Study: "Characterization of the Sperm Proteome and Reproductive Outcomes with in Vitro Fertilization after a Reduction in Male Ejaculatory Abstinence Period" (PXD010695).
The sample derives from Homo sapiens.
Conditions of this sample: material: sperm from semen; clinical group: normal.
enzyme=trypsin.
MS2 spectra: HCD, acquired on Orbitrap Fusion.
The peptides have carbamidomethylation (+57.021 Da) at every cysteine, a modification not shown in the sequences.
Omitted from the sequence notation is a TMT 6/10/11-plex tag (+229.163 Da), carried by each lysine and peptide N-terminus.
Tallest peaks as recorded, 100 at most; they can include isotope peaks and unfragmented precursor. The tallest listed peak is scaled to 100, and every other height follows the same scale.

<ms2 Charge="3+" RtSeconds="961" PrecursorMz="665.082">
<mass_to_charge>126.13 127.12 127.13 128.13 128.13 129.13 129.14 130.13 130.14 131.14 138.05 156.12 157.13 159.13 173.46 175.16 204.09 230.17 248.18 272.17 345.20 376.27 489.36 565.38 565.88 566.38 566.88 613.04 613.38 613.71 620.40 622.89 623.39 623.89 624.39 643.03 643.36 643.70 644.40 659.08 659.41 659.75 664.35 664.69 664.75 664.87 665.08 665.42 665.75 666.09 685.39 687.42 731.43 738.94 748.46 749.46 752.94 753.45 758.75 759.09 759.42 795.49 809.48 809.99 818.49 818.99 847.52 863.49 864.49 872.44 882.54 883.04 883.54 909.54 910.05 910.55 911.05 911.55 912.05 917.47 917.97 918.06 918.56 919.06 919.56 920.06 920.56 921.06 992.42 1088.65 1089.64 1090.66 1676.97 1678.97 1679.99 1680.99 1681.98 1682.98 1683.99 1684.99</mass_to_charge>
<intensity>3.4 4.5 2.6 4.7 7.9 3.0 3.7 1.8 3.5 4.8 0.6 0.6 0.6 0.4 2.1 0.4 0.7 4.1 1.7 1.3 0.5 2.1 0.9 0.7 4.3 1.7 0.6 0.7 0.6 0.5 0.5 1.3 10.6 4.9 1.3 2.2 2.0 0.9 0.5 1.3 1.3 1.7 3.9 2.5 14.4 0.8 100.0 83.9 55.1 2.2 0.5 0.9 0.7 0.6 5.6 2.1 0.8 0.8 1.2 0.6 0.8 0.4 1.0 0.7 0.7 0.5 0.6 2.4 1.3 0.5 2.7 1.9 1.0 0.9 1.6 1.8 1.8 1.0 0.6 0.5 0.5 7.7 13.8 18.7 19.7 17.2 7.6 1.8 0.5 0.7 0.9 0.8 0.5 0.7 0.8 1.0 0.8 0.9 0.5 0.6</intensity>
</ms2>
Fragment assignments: 376.27 y1 | 489.36 y2 | 620.40 y3 | 748.46 y4 | 863.49 y5 | 565.88 b4^2 | 623.39 b5^2 | 687.42 b6^2 | 752.94 b7^2 | 809.48 b8^2 | 731.43 y4-17 | 659.08 precursor-18^3 | 665.08 precursor^3 | 230.17 tag ion | 126.13 reporter | 127.12 reporter | 127.13 reporter | 128.13 reporter | 128.13 reporter | 129.13 reporter | 129.14 reporter | 130.13 reporter | 130.14 reporter | 131.14 reporter | 566.38 b4^2 iso1 | 566.88 b4^2 iso2 | 623.89 b5^2 iso1 | 624.39 b5^2 iso2 | 659.41 precursor-18^3 iso1 | 659.75 precursor-18^3 iso2 | 665.42 precursor^3 iso1 | 665.75 precursor^3 iso2 | 666.09 precursor^3 iso3 | 749.46 y4 iso1 | 809.99 b8^2 iso1 | 864.49 y5 iso1
Putative peptide: AKKDDQMLK 0.99
Precursor neutral mass: 1992.224 Da